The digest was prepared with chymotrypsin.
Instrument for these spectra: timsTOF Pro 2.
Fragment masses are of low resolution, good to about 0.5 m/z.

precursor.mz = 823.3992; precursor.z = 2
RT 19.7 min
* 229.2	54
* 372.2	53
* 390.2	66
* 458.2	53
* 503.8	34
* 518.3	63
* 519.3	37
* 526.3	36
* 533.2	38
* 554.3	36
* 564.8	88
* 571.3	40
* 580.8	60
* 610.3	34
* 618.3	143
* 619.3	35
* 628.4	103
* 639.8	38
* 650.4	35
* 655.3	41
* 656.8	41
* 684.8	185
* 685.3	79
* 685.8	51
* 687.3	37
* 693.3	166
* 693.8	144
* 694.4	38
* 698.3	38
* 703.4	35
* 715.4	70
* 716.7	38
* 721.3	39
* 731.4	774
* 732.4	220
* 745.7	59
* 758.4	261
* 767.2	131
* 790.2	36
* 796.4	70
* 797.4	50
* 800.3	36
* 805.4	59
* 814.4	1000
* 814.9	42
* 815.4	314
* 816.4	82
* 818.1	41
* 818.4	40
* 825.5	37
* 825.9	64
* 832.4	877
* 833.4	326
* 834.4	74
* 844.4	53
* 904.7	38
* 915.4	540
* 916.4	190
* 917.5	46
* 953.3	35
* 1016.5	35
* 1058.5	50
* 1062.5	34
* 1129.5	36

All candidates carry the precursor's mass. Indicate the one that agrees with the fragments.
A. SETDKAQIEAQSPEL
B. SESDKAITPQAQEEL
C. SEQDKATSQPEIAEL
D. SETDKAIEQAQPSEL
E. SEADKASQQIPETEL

Final answer: B, SESDKAITPQAQEEL. Number of matched b and y ions: 2 for A, 11 for B, 3 for C, 3 for D and 3 for E.

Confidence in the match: 99%
Ions assigned: 390.2 y3, 518.3 y4, 915.4 y8, 715.4 y13^2, 618.3 b6, 731.4 b7, 832.4 b8, 564.8 b11^2, 693.3 b13^2, 372.2 y3-H2O, 571.3 y5-H2O, 796.4 y7-H2O, 703.4 a7, 619.3 b6 iso1, 732.4 b7 iso1, 833.4 b8 iso1, 916.4 y8 iso1